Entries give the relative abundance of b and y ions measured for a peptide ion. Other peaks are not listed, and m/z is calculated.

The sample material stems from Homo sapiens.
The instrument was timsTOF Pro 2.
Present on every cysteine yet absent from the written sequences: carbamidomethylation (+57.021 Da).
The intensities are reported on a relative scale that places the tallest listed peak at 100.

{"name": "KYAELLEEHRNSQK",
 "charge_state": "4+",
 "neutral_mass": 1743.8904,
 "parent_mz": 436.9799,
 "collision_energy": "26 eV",
 "x": [514.249,316.677,570.791,385.207,363.203,605.329,727.373,492.245,769.406,718.413,976.499,627.333,691.855,1027.492,898.449,632.347],
 "abundance": [100,79,54,48,46,43,43,41,37,36,32,28,28,27,22,17],
 "label": ["y_8++","y_5++","y_9++","y_6++","b_3","b_5","y_12++","b_4","y_6","b_6","b_8","y_10++","y_11++","y_8","y_7","y_5"]}

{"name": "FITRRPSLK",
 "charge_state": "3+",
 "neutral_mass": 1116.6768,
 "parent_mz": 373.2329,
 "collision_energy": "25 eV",
 "x": [486.293,337.708,485.811,429.269,429.751,444.282,518.309,674.410,971.578],
 "abundance": [100,96,96,66,55,54,45,39,30],
 "label": ["b_8++","b_5++","y_8++","y_7++","b_7++","y_4","b_4","b_5","b_8"]}

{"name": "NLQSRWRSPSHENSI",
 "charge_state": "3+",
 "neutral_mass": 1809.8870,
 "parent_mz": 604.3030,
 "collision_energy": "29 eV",
 "x": [739.866,796.887,462.219,471.257,675.345,684.842,728.358,333.177,219.134,870.395,599.326,792.387,606.815],
 "abundance": [100,67,61,58,58,58,55,53,52,50,41,15,13],
 "label": ["b_12++","b_13++","y_4","b_7++","b_11++","y_11++","y_12++","y_3","y_2","y_8","b_5","y_13++","b_10++"]}

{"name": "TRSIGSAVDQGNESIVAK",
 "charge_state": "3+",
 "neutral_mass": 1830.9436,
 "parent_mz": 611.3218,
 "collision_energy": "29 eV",
 "x": [673.363,458.272,218.150,817.441,323.692,760.420,508.262,444.233,515.294,536.773,887.458,701.831,317.218,1060.527,517.334,945.500,580.301,430.302,530.767,1015.517,772.431,602.326,646.377,345.188,258.150],
 "abundance": [100,86,67,66,62,61,57,54,54,54,53,50,49,48,47,42,42,41,40,37,33,33,27,24,19],
 "label": ["b_7","b_4","y_2","y_8","y_6++","y_7","b_10++","b_9++","b_5","b_11++","b_9","b_14++","y_3","y_10","y_5","y_9","y_11++","y_4","y_10++","b_10","b_8","b_6","y_6","b_3","b_5++"]}

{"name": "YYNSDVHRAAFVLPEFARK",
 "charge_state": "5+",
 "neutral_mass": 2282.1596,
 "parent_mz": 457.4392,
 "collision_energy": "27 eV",
 "x": [747.415,589.273,521.319,553.754,662.807,712.341,650.362,441.177,959.567,860.499],
 "abundance": [100,58,57,55,53,51,50,38,32,18],
 "label": ["y_6","b_10++","y_4","b_9++","b_11++","b_12++","y_5","b_3","y_8","y_7"]}

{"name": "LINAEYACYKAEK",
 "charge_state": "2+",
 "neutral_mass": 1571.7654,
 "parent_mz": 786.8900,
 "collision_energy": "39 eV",
 "x": [1232.562,276.155,541.298,869.419,1032.482,1346.604,704.361,638.351,341.218,798.381,412.255,935.429,475.287,1161.525],
 "abundance": [100,83,76,73,73,70,66,59,50,48,43,38,34,15],
 "label": ["y_10","y_2","b_5","y_7","y_8","y_11","b_6","y_5","b_3","y_6","b_4","b_8","y_4","y_9"]}

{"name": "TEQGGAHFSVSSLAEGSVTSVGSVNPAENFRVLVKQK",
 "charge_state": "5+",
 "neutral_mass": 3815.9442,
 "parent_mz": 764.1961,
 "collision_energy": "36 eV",
 "x": [893.502,771.941,779.860,566.353,714.920,943.036,1037.076,864.991,681.295,751.350,686.828,986.552,403.266,651.310,923.434,502.335,615.419,828.363,821.475,1014.464,1158.637,1016.485,1558.713,823.376,1258.677,275.171,870.588,1301.612,1260.742,1188.528,1130.126],
 "abundance": [100,79,77,68,64,64,64,63,61,58,55,52,49,49,48,46,46,43,42,40,40,34,34,33,30,27,27,27,22,17,6],
 "label": ["y_16++","y_13++","b_16++","y_9++","y_12++","y_17++","y_19++","y_15++","b_7","b_15++","b_14++","y_18++","y_3","b_13++","b_19++","y_4","y_5","b_8","y_14++","b_10","y_22++","b_21++","b_16","b_17++","y_24++","y_2","y_7","b_13","y_10","b_12","y_21++"]}

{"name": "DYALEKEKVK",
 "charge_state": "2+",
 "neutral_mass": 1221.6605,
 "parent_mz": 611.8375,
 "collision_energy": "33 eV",
 "x": [279.098,350.135,944.578,631.414,246.181,760.456,503.319,592.261,463.219,1076.562,720.356,873.540,977.494,374.276,849.399],
 "abundance": [100,83,73,68,65,58,55,48,47,47,44,43,40,36,36],
 "label": ["b_2","b_3","y_8","y_5","y_2","y_6","y_4","b_5","b_4","b_9","b_6","y_7","b_8","y_3","b_7"]}

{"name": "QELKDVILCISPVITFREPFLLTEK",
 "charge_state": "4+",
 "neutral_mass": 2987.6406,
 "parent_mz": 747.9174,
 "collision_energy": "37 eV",
 "x": [888.998,650.352,748.413,470.279,845.482,945.540,258.108,750.440,690.880,796.956,1025.556,747.422,371.193,614.314,1099.582,713.383,1279.704,603.371,490.287,276.155,826.467,1082.098,847.492,939.551,377.203,1380.752],
 "abundance": [100,81,76,72,67,66,65,62,58,57,53,52,52,47,47,44,43,37,37,36,35,31,31,29,29,13],
 "label": ["y_15++","b_11++","b_13++","b_8++","y_14++","y_16++","b_2","y_6","y_11++","y_13++","y_17++","y_12++","b_3","b_5","b_9","b_6","y_10","y_5","y_4","y_2","b_7","y_18++","y_7","b_8","y_3","y_11"]}

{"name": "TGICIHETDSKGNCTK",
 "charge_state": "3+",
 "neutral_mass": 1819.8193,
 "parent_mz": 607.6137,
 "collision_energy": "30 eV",
 "x": [775.340,638.783,397.695,695.325,557.745,354.179,621.793,456.716,860.393,272.160,1010.457,831.882,579.255,794.383,432.191,682.334,1027.451,787.340,545.275,1549.673,1139.500,811.377,912.424,408.191],
 "abundance": [100,64,49,49,43,38,35,35,35,31,31,29,28,26,24,20,20,18,17,16,15,13,12,7],
 "label": ["y_13++","y_11++","y_7++","y_12++","b_10++","y_6++","b_11++","b_8++","y_15++","b_3","y_9","y_14++","y_5","y_7","b_4","b_6","b_9","b_14++","b_5","y_13","y_10","b_7","b_8","y_3"]}

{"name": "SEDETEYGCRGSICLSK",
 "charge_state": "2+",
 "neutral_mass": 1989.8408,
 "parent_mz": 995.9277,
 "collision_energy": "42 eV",
 "x": [347.229,1137.550,764.397,1530.704,1300.614,691.242,234.145],
 "abundance": [100,99,77,54,44,22,8],
 "label": ["y_3","y_10","y_7","y_13","y_11","b_6","y_2"]}